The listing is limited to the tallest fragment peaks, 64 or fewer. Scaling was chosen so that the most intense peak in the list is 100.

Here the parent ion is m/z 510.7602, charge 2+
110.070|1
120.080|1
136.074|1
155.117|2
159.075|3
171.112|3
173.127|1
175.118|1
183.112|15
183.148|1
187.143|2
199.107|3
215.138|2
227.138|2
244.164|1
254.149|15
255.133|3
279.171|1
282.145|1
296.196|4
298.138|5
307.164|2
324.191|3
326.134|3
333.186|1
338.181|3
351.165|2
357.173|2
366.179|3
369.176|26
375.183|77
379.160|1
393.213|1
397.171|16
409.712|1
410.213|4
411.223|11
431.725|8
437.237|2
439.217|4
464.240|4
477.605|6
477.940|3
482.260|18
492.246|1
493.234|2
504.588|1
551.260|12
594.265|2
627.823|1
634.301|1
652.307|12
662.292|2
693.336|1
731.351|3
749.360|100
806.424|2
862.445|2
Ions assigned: {"175.118": "y1", "333.186": "y3", "551.260": "y5", "652.307": "y6", "749.360": "y7", "375.183": "y7++", "862.445": "y8", "431.725": "y8++", "159.075": "b2", "634.301": "y6-H2O", "731.351": "y7-H2O", "366.179": "y7-H2O++", "254.149": "b3-H2O", "244.164": "a3", "171.112": "PT-CO internal", "199.107": "PT internal"}
Interpretation: ASIPTSMASR, 99%
Molecular formula: C41H73N13O15S
Monoisotopic mass: 1019.5070 Da
Cleavages seen: 6 of 9
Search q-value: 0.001
Order not fixed by the main ion series: A1-S2, S6-M7, A8-S9

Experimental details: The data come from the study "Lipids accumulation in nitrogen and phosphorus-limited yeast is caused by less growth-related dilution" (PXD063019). Organisms in this study: Yarrowia lipolytica and Rhodotorula toruloides. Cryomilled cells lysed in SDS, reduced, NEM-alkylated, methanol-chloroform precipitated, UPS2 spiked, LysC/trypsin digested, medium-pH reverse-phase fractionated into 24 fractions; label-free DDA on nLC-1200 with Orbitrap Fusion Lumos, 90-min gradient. The sample: strain: IFO0880; material: cells; method: label-free data-dependent acquisition, Orbitrap Fusion Lumos. The peptides come from proteins digested with trypsin. MS/MS fragmentation: HCD.